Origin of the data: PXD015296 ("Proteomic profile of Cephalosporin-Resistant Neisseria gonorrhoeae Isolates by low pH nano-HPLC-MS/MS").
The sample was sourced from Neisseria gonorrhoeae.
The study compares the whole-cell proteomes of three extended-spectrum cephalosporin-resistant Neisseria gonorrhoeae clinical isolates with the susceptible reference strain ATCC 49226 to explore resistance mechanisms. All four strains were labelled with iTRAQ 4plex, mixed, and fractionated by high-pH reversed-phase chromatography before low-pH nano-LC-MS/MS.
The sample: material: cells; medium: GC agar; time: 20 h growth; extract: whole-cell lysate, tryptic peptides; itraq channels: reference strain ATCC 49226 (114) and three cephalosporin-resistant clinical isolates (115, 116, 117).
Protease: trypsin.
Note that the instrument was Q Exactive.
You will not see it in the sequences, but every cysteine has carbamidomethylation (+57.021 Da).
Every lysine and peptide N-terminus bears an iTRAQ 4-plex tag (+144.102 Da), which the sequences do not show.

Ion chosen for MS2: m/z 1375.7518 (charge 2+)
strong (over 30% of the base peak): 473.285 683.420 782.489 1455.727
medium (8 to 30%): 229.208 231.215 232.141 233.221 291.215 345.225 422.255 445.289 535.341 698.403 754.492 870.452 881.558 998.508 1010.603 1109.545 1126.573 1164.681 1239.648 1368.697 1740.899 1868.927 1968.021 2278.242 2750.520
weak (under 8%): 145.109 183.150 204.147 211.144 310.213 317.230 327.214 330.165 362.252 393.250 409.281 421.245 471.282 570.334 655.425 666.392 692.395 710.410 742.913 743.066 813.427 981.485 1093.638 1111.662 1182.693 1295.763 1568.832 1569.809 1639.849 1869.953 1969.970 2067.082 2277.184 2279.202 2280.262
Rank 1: SIQPLVVETAISEIQQGDYLMK
Certainty: almost certain, 99%
PTMs: only the fixed ones; Elemental formula: C117[13C]6H204N28[15N]2O38S; Error: +2.7 ppm; Intensity explained: 79%; Bonds covered: 21 of 21; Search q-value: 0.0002; Observed mass: 2749.489 Da; Residues the ladder does not order: none
What each peak is:
145.109 → intact tag
183.150 → int(PL-CO)
204.147 → a1+
211.144 → int(PL)
232.141 → b1+
291.215 → y1+
310.213 → int(PLV)
317.230 → a2+
327.214 → b2-H2O+
330.165 → int(VET)
345.225 → b2+
409.281 → int(PLVV)
422.255 → y2+
445.289 → a3+
473.285 → b3+
535.341 → y3+
570.334 → b4+
655.425 → a5+
666.392 → b5-NH3+
683.420 → b5+
698.403 → y4+
754.492 → a6+
782.489 → b6+
813.427 → y5+
870.452 → y6+
881.558 → b7+
981.485 → y7-NH3+
998.508 → y7+
1010.603 → b8+
1093.638 → b9-H2O+
1109.545 → y8-NH3+
1126.573 → y8+
1164.681 → b10-H2O+
1182.693 → b10+
1239.648 → y9+
1295.763 → b11+
1368.697 → y10+
1455.727 → y11+
1639.849 → y13+
1740.899 → y14+
1869.953 → y15+